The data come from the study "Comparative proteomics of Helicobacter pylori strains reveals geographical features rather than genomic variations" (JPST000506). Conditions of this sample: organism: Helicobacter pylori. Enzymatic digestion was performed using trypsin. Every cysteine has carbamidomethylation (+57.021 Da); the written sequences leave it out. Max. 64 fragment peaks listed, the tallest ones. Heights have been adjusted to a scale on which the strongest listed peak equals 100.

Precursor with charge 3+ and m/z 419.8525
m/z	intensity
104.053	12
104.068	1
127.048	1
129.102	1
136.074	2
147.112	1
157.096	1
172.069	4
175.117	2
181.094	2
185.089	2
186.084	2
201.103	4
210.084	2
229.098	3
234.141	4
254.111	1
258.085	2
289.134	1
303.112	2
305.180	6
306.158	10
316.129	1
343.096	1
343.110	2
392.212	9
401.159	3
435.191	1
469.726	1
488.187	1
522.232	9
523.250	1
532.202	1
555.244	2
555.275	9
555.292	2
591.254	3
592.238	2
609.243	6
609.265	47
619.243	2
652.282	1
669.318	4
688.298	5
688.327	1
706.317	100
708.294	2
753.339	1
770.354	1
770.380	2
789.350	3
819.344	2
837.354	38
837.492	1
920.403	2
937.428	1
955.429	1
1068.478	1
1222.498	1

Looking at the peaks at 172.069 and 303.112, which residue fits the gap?
Gap of 131.043 observed, consistent with residue mass 131.040 for methionine (M).

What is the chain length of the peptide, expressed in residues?
Its length is 12 residues.

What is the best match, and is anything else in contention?
GNMGQTNYSASK [0.99]

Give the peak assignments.
104.053: imm. M; 392.212: y4; 555.275: y5; 305.180: y3; 172.069: b2; 234.141: y2; 669.318: y6; 770.380: y7; 136.074: imm. Y; 343.110: b4-NH3; 303.112: b3; 955.429: y9; 147.112: y1; 652.282: y6-NH3; 753.339: y7-NH3; 129.102: y1-H2O; 1068.478: y10-H2O; 937.428: y9-H2O; 488.187: b5

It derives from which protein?
3-oxoacyl-[acyl-carrier-protein] reductase (BB451_05060, A0AB73QD14, Helicobacter pylori), residues 148 to 159 (not unique: other genes encoding it, 17).